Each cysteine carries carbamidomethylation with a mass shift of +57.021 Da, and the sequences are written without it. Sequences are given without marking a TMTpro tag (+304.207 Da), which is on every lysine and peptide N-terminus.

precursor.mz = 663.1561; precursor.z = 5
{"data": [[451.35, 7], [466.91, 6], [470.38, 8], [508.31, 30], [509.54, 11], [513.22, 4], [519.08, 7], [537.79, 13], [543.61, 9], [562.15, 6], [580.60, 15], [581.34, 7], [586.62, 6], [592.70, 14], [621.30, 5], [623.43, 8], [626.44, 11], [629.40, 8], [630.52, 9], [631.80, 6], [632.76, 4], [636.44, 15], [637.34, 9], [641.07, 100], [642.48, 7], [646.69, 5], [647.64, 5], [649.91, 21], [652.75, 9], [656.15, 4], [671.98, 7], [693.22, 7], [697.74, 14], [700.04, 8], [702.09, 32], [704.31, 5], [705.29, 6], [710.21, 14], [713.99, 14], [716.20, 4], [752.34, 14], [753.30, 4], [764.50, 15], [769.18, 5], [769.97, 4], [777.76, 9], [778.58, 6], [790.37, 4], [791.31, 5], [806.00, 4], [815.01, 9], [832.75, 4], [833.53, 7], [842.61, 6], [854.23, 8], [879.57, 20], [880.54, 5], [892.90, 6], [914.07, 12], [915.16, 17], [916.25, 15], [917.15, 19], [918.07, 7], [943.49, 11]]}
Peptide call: KQEEQM(ox)ETEQQNKDEGK (secure)
PTMs: oxidation on M6; Bond coverage: 9 of 16; From protein: PC4 and SFRS1-interacting protein (PSIP1, O75475); Residues: 317-333; Species: Homo sapiens; Observed mass: 3310.744 Da
Annotation: y2 = 508.31; y6 2+ = 649.91; b9 2+ = 879.57; b7 2+ = 764.50; y4 = 752.34; y7 2+ = 713.99; b5 2+ = 626.44; b10 2+ = 943.49; b8 2+ = 815.01; y1 = 451.35; y9 2+ = 842.61; y4 M+1 = 753.30

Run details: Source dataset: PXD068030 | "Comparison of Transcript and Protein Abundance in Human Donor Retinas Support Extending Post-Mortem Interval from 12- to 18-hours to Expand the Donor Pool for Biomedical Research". The specimen is from Homo sapiens. Peptides were generated by digestion with trypsin. Measured on Orbitrap Eclipse (CID). Fragment tolerance: 0.5 m/z.